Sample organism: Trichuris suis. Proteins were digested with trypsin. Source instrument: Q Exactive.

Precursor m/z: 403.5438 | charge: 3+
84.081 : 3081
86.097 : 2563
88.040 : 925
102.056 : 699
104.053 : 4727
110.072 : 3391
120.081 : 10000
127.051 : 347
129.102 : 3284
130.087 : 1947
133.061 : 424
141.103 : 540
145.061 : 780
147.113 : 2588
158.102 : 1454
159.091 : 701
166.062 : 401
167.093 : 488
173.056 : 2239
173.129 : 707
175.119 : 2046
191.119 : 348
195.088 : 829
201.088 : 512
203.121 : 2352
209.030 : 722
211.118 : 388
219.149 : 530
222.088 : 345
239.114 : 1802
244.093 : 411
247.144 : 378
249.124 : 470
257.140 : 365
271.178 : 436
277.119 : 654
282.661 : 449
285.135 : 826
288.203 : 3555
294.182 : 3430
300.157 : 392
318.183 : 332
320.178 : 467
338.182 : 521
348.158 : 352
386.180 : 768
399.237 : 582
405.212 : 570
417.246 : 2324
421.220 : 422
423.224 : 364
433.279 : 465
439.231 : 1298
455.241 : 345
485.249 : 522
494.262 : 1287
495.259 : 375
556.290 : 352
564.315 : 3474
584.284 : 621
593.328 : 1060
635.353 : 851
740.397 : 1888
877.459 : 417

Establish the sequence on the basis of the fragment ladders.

A precursor at m/z 403.5438 with charge 3+ means a neutral mass of 1207.610 Da.

y series, C-terminal residue first, counted from water plus a proton (19.018):
y1 147.113: +128.095 = K
y2 294.182: +147.069 = F
y3 423.224: +129.042 = E
y4 494.262: +71.038 = A
y5 593.328: +99.066 = V
y6 740.397: +147.069 = F
y7 877.459: +137.062 = H
Subtracting the last y ion from MH+: 331.16 = residues not identified by this step

So far the sequence reads [331.16 Da]HFVAEFK, with masses in place of the unread parts.

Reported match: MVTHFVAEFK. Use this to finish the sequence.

The gap of 331.16 is MVT, calculated 331.157.
Peptide mass: 1207.606 Da (calculated).

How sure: 0.99
Matched peaks: 84.081: immonium K-NH3; 102.056: immonium E; 104.053: immonium M; 110.072: immonium H; 120.081: immonium F; 129.102: y1-H2O+; 130.087: y1-NH3+; 147.113: y1+; 201.088: internal AE; 203.121: a2+; 211.118: internal TH-CO; 219.149: internal FV-CO; 239.114: internal TH; 247.144: internal FV; 249.124: internal EF-CO; 257.140: internal HF-CO; 277.119: internal EF; 285.135: internal HF; 294.182: y2+; 300.157: internal VAE; 318.183: internal FVA; 338.182: internal VTH; 348.158: internal AEF; 386.180: internal THF; 405.212: y3-H2O+; 423.224: y3+; 439.231: y7++; 455.241: internal HFVA; 485.249: internal VTHF; 494.262: y4+; 593.328: y5+; 740.397: y6+; 877.459: y7+